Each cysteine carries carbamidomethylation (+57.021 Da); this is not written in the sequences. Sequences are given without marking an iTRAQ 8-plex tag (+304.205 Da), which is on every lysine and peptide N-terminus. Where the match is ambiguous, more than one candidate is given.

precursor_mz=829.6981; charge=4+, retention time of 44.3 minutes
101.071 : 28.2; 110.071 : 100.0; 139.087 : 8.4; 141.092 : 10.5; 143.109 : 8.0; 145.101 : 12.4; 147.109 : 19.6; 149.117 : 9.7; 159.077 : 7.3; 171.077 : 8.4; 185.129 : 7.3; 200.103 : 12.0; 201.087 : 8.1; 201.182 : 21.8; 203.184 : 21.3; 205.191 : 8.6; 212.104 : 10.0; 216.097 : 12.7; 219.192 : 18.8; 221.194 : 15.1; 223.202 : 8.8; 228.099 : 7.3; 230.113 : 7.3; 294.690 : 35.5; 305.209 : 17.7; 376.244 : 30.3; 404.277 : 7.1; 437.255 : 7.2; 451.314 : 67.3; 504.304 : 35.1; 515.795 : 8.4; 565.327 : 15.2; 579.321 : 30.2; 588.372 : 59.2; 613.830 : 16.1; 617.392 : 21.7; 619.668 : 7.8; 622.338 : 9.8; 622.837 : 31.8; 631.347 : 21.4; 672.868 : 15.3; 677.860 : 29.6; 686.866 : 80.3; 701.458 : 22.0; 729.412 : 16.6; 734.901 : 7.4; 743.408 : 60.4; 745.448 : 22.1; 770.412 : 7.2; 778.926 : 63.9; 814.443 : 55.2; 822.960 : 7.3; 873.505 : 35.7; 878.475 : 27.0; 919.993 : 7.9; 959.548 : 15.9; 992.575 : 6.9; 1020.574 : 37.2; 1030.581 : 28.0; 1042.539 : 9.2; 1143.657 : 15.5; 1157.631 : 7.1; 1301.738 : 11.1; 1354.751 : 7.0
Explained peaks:
451.314,y1 +K
588.372,y2 +H
294.690,y2^2
701.458,y3 +L
959.548,y5 +EE
1030.581,y6 +A
515.795,y6^2
1143.657,y7 +L
1301.738,y9 +SA
376.244,b1 +A
504.304,b2 +Q
617.392,b3 +I
745.448,b4 +Q
873.505,b5 +Q
1020.574,b6 +F
1157.631,b7 +H
579.321,b7^2
622.837,b8^2 +S
686.866,b9^2 +Q
743.408,b10^2 +I
778.926,b11^2 +A
814.443,b12^2 +A
878.475,b13^2 +Q
1354.751,y10-H2O
613.830,b8-H2O^2
677.860,b9-H2O^2
734.901,b10-NH3^2
770.412,b11-NH3^2
919.993,b14-H2O^2
1042.539,b17-H2O^2
992.575,a6
159.077,int SA
185.129,int IA
200.103,int AQ
201.087,int AE
212.104,int QT-H2O
216.097,int SQ
230.113,int QT
101.071,Q immonium
110.071,H immonium
305.209,tag ion
Plausible peptides:
1. AQIQQFHSQIAAQTSASALAEELHK, probability 0.99
Mods: only the fixed ones
Formula: C131[13C]14H235N41[15N]2O45
Calculated monoisotopic mass: 3314.7833 Da
Mass error: -6.0 ppm
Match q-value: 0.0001
Neutral mass: 3314.763 Da
Residues whose order the peaks leave open: T14-A16, S17-A18

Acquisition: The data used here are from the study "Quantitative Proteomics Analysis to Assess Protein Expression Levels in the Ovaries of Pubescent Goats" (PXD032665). Origin (species): Capra hircus. The sample: strain: Anhui white goat; material: ovary; itraq mix: prepubertal and pubertal ovaries. Digestion protease: trypsin. The peptides were measured on Q Exactive HF.